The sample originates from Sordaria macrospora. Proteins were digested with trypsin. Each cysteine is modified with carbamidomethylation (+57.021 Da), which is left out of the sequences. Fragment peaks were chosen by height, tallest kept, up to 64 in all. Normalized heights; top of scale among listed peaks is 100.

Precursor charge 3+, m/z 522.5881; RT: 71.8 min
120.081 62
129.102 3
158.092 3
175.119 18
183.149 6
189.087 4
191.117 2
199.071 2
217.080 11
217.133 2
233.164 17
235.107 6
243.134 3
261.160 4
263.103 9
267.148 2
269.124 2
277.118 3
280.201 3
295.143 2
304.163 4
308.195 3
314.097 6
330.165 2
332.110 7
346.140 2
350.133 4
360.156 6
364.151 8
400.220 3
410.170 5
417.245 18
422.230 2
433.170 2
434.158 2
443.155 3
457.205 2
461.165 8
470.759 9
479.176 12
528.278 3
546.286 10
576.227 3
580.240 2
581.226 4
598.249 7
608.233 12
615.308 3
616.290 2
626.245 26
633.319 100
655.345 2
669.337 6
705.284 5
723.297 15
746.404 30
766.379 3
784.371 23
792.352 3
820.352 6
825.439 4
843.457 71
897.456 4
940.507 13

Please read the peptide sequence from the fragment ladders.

Precursor at m/z 522.5881 and 3+, hence neutral mass 1564.742 Da.

y series, C-terminal residue first, counted from water plus a proton (19.018):
y1 175.119: +156.101 = R
y2 304.163: +129.044 = E
y3 417.245: +113.082 = L/I
y4 546.286: +129.041 = E
y5 633.319: +87.033 = S
y6 746.404: +113.085 = L/I
y7 843.457: +97.053 = P
y8 940.507: +97.050 = P
Subtract the last y ion from the whole peptide (MH+): 625.24 = a gap, left open

From a start of one proton (1.007), the b ions read from the N-terminal end:
b2 263.103: +262.096 = a gap, perhaps D + F, or M + M
b3 350.133: +87.030 = S
b4 479.176: +129.043 = E
b5 626.245: +147.069 = F
b6 723.297: +97.052 = P
b7 820.352: +97.055 = P

That gives <gap 262.096>SEFPPLSELER; these steps do not settle the rest. Read L as L or I.

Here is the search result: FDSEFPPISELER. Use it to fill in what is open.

FD weighs 262.095, for the gap of 262.096.
Total: 1564.741 Da calculated, 1564.742 Da from the precursor.

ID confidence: 99%
Ion assignments: y5 (633.319), y7 (843.457), immonium F (120.081), y6 (746.404), b5 (626.245), y3 (417.245), y1 (175.119), b6 (723.297), y8 (940.507), b4 (479.176), b5-18 (608.233), int. SE (217.080), y4 (546.286), y8(2+) (470.759), b2 (263.103), b4-18 (461.165), int. SEF (364.151), a5 (598.249), int. DSE (332.110), b7 (820.352), a2 (235.107), int. DSE-18 (314.097), b6-18 (705.284), int. SE-28 (189.087), b3 (350.133), y2 (304.163), y7-18 (825.439), int. EF (277.118), y3-17 (400.220), int. PPI (308.195), int. EL (243.134), y5-18 (615.308), y4-18 (528.278), y1-17 (158.092), a7 (792.352), y5-17 (616.290), int. ISE (330.165), int. SE-18 (199.071), y7(2+) (422.230), int. SEF-18 (346.140)